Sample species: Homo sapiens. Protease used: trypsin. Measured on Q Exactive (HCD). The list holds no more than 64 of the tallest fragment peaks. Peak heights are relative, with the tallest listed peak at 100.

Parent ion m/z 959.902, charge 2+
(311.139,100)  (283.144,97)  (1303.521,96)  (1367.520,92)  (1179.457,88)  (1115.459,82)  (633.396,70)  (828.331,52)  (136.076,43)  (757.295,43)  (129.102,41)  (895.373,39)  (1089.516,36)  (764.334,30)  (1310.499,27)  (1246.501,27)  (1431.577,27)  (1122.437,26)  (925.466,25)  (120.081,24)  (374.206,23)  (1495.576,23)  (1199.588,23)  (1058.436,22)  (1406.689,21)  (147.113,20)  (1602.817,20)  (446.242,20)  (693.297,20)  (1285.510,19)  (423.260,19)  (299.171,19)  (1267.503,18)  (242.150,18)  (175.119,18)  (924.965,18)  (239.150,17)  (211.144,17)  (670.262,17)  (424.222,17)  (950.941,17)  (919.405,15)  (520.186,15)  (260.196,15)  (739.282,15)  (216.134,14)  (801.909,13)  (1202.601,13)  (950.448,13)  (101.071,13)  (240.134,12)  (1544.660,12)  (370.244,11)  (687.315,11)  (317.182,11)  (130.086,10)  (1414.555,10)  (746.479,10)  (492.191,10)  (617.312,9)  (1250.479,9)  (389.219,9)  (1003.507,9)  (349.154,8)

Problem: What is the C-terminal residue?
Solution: R = arginine.

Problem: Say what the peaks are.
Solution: [(175.12, "y1"), (670.26, "y5"), (757.30, "y6"), (828.33, "y7"), (1122.44, "y9"), (1179.46, "y10"), (1310.50, "y11"), (1367.52, "y12"), (1495.58, "y13"), (311.14, "b2"), (424.22, "b3"), (693.30, "y6-CH4SO"), (739.28, "y6-H2O"), (764.33, "y7-CH4SO"), (895.37, "y8-CH4SO"), (1058.44, "y9-CH4SO"), (1115.46, "y10-CH4SO"), (1246.50, "y11-CH4SO"), (1303.52, "y12-CH4SO"), (1431.58, "y13-CH4SO"), (1544.66, "y14-CH4SO"), (283.14, "a2"), (299.17, "int(LQG)"), (389.22, "int(FLQ)"), (446.24, "int(FLQG)"), (101.07, "imm(Q)"), (120.08, "imm(F)"), (136.08, "imm(Y)")]

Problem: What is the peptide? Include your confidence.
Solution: YFLQGMGYMASSC(cam)M(ox)TR
Confidence in the match: 0.99